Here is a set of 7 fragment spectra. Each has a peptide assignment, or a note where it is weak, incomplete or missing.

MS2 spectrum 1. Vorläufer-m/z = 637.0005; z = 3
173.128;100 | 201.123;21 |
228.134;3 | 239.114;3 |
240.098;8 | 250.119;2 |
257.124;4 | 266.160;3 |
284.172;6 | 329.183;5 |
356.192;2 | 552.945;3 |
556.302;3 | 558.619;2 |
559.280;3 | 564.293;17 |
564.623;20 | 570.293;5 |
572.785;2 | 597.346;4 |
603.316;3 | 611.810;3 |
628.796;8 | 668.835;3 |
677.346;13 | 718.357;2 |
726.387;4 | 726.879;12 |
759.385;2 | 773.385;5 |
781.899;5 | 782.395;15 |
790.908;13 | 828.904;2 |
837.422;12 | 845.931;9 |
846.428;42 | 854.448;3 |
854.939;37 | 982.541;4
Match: TVQQVNQEKQEK(+57.02)QHK
Probability: 70%
Explained peaks: a2 173.13, b2 201.12, int(VQ) 228.13, int(QQ) 257.12, y2-H2O 266.16, y2 284.17, b3 329.18, int(VQQ) 356.19, y13 3+ 570.29, y4 597.35, y14 3+ 603.32, y9-NH3 2+ 611.81, y10-NH3 2+ 668.84, y10 2+ 677.35, y5 726.39, y11 2+ 726.88, y12-H2O 2+ 781.90, y12-NH3 2+ 782.40, y12 2+ 790.91, y6-NH3 837.42, y13-H2O 2+ 845.93, y13-NH3 2+ 846.43, y6 854.45, y13 2+ 854.94, y7 982.54

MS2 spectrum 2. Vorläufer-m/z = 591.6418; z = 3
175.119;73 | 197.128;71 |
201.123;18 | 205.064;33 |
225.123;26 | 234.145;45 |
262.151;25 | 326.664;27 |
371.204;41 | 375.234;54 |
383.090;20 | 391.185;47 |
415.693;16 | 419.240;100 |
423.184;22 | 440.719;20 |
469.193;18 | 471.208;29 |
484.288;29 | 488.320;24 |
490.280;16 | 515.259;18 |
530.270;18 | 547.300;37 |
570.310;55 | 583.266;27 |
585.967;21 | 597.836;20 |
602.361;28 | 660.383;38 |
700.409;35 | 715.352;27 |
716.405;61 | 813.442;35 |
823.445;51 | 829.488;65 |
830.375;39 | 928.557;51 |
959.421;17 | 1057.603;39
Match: M(+15.99)GGLGFHEVLNNLISR
Probability: 99%
Share of listed intensity explained: 43%; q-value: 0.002; Protein match: Serine-protein kinase ATM (ATM, Q13315); Specificity: one end was not made by the enzyme
Explained peaks: y1 175.12, b2 205.06, y2 262.15, y3 375.23, b8 2+ 423.18, y4 488.32, b6-CH4SO 515.26, p-CH4SO 3+ 570.31, p-NH3 3+ 585.97, y10 2+ 597.84, y5 602.36, y6 716.41, y15 2+ 813.44, y7 829.49, y8 928.56, y9 1057.60

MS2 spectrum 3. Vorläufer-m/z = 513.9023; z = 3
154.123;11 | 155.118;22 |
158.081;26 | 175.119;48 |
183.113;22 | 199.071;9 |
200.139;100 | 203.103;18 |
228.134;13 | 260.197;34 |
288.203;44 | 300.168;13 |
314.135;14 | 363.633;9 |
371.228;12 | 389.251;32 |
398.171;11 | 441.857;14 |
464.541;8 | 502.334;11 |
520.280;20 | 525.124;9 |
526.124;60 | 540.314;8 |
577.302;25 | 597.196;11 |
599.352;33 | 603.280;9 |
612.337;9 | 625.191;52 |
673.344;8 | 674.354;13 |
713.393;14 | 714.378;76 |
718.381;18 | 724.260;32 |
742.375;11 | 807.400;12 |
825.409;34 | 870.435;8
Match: NLEDVVVPTMEIK with an iron(III) ion in place of three protons (+52.911 Da); the site is not settled
Probability: 40%
Explained peaks: a2 200.14, b2 228.13, y2 260.20, y3-H2O 371.23, y4 520.28, y6 718.38

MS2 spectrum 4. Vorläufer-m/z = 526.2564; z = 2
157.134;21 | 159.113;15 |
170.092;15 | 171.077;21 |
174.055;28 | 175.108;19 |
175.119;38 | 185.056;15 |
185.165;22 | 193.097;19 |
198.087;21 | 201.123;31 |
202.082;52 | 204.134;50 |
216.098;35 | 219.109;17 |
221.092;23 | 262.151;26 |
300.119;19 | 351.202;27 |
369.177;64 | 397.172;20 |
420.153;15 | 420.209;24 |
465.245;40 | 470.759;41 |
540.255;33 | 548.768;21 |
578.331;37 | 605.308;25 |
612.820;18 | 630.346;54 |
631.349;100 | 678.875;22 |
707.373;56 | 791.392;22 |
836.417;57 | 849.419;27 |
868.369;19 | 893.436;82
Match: (+57.02)-TGEEINFGK
Probability: 85%
Share of listed intensity explained: 31%; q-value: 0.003; Protein match: Double-strand break repair protein MRE11 (MRE11, P49959)
Explained peaks: b2-H2O 198.09, y2 204.13, b2 216.10, y3 351.20, y4 465.25, y5 578.33, y6 707.37, y7 836.42, y8 893.44

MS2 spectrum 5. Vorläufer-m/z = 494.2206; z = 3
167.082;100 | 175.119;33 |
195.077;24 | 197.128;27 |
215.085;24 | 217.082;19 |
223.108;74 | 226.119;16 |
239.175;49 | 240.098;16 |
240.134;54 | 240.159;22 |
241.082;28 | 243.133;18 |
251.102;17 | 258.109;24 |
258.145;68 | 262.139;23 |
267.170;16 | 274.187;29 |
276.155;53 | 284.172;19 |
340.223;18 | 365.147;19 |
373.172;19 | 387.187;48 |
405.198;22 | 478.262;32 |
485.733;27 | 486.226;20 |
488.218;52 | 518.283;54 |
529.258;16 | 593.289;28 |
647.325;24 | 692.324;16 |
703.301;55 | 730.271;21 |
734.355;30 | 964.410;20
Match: QMEKDN(+0.98)SELEEK
Probability: 85%
Other candidates: QEMKDN(+0.98)SELEEK (confidence 5%)
These differ by one swap of neighbours.
Share of listed intensity explained: 34%; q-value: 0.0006; Protein match: DNA repair protein RAD50 (RAD50, Q92878)
Explained peaks (top candidate): y2-H2O 258.15, y2 276.16, b6-H2O 2+ 365.15, int(EKD) 373.17, y3-H2O 387.19, y3 405.20, p-H2O 3+ 488.22, y4 518.28, y5 647.33, b6-NH3 730.27, y6 734.36, y8 964.41

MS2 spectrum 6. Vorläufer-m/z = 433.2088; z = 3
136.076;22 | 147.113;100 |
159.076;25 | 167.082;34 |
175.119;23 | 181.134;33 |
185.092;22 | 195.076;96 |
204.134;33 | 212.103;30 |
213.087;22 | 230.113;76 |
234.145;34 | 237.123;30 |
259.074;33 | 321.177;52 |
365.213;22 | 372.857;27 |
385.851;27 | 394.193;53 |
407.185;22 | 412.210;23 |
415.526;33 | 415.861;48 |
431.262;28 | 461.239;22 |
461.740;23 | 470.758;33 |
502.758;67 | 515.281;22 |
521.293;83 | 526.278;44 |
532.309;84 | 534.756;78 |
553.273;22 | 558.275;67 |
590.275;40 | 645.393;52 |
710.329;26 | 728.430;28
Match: TQM(+15.99)EM(+57.02)LTKDK
Probability: 20%
Other candidates: TQM(+15.99)EMLTK(+57.02)DK (confidence 15%)
These differ only in where the modification sits.
Explained peaks (top candidate): y1 147.11, b2-H2O 212.10, b2-NH3 213.09, b2 230.11, y7 2+ 461.24, y7 2+ iso1 461.74, y8-CH4SO 2+ 502.76, y8 2+ 534.76, y9-NH3 2+ 590.28

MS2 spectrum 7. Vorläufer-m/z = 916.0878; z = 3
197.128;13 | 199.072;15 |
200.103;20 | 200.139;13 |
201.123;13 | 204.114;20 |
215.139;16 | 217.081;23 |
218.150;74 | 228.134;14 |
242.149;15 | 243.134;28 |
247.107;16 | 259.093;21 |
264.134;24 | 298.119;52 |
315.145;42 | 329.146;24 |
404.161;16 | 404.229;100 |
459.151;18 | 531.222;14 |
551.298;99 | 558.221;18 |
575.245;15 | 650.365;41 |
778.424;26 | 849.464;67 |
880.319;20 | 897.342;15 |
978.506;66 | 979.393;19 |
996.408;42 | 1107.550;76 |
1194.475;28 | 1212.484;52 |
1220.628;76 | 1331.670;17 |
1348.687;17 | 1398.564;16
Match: QYN(+0.98)SVSC(+57.02)GVSEWQLEEAQVFWAK
Probability: 90%
Share of listed intensity explained: 88%; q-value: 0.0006; Protein match: Serine-protein kinase ATM (ATM, Q13315)
Explained peaks: int(SE-H2O) 199.07, int(AQ) 200.10, y2-H2O 200.14, y2-NH3 201.12, int(LE-CO) 215.14, int(SE) 217.08, y2 218.15, int(QV) 228.13, int(QL) 242.15, int(LE) 243.13, int(EE) 259.09, a2 264.13, int(WQ) 315.15, int(EAQ) 329.15, int(VSC(+57.02)G) 404.16, y3 404.23, int(SEWQ) 531.22, y4 551.30, b5-H2O 575.25, y5 650.37, y6 778.42, y7 849.46, b8-NH3 880.32, b8 897.34, y8 978.51, b9 996.41, y9 1107.55, b11-H2O 1194.48, b11 1212.48, y10 1220.63, y11-NH3 1331.67, y11 1348.69, b12 1398.56

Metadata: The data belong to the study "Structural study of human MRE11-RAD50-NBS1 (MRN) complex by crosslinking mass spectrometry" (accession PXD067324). Taxon: Homo sapiens. Crosslinking mass spectrometry of purified recombinant human MRE11-RAD50-NBS1 (MRN) complex bound to DNA in the presence of ATM, to support cryo-EM structural models of DNA end sensing. One crosslinked gel sample was injected twice with two stepped collision energy settings. For digestion, trypsin was used. The mass spectrometer used for acquisition was Orbitrap Exploris 480. Charge deconvolution was applied to those fragments whose charge was readable.